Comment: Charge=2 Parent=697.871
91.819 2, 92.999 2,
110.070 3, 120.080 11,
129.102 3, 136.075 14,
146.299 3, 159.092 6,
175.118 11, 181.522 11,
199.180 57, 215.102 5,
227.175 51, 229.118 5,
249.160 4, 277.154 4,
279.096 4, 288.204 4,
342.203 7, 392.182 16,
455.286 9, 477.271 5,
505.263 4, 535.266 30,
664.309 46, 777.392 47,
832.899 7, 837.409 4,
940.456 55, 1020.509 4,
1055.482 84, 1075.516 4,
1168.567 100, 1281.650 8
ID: LLLDYLESC[+57.0215]LR, 99%
Elemental formula: C62H103N15O19S | Cleavages seen: 9 of 10 | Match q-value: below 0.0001 | Taxon: Toxoplasma gondii | Precursor neutral mass: 1393.727 Da
Fragment annotation:
91.819 2 unknown, 92.999 2 unknown,
110.070 3 unknown, 120.080 11 unknown,
129.102 3 unknown, 136.075 14 immonium Y,
146.299 3 unknown, 159.092 6 unknown,
175.118 11 y1+, 181.522 11 unknown,
199.180 57 a2+, 215.102 5 unknown,
227.175 51 b2+, 229.118 5 internal LD,
249.160 4 internal YL-CO, 277.154 4 internal YL,
279.096 4 internal DY, 288.204 4 y2+,
342.203 7 internal LLD, 392.182 16 internal LDY,
455.286 9 b4+, 477.271 5 unknown,
505.263 4 internal LLDY, 535.266 30 y4+,
664.309 46 y5+, 777.392 47 y6+,
832.899 7 unknown, 837.409 4 unknown,
940.456 55 y7+, 1020.509 4 unknown,
1055.482 84 y8+, 1075.516 4 unknown,
1168.567 100 y9+, 1281.650 8 y10+

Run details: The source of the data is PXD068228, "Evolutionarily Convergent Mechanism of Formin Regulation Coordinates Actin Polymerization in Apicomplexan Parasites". The sample derives from Toxoplasma gondii ME49. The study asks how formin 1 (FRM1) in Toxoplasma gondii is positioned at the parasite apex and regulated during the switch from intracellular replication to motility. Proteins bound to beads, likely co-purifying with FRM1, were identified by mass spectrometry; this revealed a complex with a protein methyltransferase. Sample details: strain: ME49; extract: in-gel tryptic digest. Cleavage enzyme: trypsin. Instrument of acquisition: Orbitrap Eclipse.